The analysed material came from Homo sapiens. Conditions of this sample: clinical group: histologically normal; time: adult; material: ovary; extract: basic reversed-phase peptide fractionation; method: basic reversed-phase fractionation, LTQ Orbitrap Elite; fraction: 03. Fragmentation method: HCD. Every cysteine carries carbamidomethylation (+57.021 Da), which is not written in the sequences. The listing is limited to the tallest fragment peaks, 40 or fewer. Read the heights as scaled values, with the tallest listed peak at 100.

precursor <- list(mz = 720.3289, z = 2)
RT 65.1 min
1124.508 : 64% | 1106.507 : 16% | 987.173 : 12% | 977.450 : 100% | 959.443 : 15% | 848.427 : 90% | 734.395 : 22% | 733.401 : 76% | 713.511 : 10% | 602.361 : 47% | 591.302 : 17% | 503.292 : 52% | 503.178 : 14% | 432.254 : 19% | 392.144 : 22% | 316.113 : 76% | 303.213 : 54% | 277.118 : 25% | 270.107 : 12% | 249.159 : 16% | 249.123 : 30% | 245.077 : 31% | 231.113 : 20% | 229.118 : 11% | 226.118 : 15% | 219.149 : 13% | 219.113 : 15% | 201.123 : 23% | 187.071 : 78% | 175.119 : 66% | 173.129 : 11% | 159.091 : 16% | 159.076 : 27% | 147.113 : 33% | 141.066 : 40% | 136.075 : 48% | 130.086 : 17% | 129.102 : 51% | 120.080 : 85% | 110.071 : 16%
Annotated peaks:
m/z 175.119: y1 +R
m/z 303.213: y2 +K
m/z 432.254: y3 +E
m/z 503.292: y4 +A
m/z 602.361: y5 +V
m/z 733.401: y6 +M
m/z 848.427: y7 +D
m/z 187.071: b2 +AD
m/z 316.113: b3 +E
m/z 159.076: a2
m/z 245.077: int(DE)
m/z 249.123: int(EF-28)
m/z 277.118: int(EF)
m/z 392.144: int(DEF)
m/z 120.080: immonium F
Proposed peptide: ADEFEDMVAEKR - 99%
PTMs: none | Molecular formula: C60H94N16O23S | Theoretical neutral mass: 1438.6398 Da | Explained intensity: 55% | Protein match: Large ribosomal subunit protein uL16 (RPL10, P27635) | Position in protein: 178-189 | Neutral mass: 1438.643 Da